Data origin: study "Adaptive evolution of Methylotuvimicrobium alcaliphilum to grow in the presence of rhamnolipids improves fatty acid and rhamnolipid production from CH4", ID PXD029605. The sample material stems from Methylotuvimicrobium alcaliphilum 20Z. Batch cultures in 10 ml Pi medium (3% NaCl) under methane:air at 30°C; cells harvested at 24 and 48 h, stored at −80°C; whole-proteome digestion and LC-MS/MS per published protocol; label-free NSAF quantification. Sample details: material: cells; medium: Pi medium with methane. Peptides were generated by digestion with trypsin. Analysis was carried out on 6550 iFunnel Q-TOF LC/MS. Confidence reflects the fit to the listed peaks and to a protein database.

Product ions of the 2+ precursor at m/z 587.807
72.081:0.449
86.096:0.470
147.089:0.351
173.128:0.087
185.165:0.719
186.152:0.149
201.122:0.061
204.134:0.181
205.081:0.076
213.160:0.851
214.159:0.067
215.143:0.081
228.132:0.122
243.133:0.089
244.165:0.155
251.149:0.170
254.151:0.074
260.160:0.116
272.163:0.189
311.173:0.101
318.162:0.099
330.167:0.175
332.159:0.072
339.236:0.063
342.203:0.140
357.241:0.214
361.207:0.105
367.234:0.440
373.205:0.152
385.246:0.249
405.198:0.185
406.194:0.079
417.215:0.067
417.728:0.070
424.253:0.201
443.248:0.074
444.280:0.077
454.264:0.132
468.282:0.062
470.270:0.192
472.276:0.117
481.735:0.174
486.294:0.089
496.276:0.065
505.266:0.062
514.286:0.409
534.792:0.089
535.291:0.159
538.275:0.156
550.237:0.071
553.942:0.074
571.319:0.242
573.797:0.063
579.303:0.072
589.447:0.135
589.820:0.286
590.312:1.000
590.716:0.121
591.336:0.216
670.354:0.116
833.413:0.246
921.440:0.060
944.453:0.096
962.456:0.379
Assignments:
204.13 → y(2)
670.35 → y(6)
833.41 → y(7)
417.22 → y(7)^2+
962.46 → y(8)
481.74 → y(8)^2+
538.28 → y(9)^2+
213.16 → b(2)
342.20 → b(3)
505.27 → b(4)
944.45 → y(8)-18
185.17 → a(2)
579.30 → precursor-17^2+
330.17 → internal SIE
406.19 → internal LEY
72.08 → immonium V
86.10 → immonium L/I
Proposed peptide: VLEYSIEHGK (prob. 99%)
Modified residues: none
Molecular formula: C53H83N13O17
Explained intensity: 37%
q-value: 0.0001
Protein match: Metal-binding protein smbP (Modular protein) (MEALZ_1621, G4SZG8)
Organism: Methylotuvimicrobium alcaliphilum
Measured neutral mass: 1173.599 Da